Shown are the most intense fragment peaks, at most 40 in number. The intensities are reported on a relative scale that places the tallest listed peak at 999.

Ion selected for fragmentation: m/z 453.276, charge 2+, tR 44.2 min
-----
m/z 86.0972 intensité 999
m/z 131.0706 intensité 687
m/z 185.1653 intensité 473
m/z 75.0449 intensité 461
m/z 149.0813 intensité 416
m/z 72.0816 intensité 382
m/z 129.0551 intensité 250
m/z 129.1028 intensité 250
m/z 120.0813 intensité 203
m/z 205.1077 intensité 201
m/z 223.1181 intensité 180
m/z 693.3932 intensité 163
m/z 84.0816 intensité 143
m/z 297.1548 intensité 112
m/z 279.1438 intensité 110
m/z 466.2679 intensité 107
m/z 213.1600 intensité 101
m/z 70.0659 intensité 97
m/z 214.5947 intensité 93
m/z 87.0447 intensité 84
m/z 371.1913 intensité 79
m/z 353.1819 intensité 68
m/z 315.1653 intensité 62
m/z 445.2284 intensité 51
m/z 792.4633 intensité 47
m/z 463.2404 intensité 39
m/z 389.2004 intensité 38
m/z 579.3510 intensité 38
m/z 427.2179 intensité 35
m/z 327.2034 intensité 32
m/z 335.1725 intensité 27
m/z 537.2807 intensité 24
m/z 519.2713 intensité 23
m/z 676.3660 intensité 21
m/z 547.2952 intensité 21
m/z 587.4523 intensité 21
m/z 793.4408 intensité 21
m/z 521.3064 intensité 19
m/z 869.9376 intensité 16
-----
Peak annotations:
m/z 72.08: imm. V
m/z 84.08: imm. K-NH3
m/z 86.10: imm. L/I
m/z 129.10: y1-H2O
m/z 185.17: a2
m/z 213.16: b2
m/z 327.20: b3
m/z 466.27: y4
m/z 579.35: y5
m/z 676.37: y6-NH3
m/z 693.39: y6
m/z 792.46: y7
Match: LVNIGYVK, 99%
Mods: none | Chemical formula: C43H72N10O11 | Explained intensity: 44% | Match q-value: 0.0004 | Taxon: Plasmodium falciparum | Neutral mass: 904.537 Da | Stretches of unproven order: G5-K8

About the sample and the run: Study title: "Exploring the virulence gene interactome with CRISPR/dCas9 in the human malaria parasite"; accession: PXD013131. Species of origin: Plasmodium falciparum 3D7. Digestion was done with trypsin. Mass spectrometer Q Exactive HF-X, fragmentation HCD.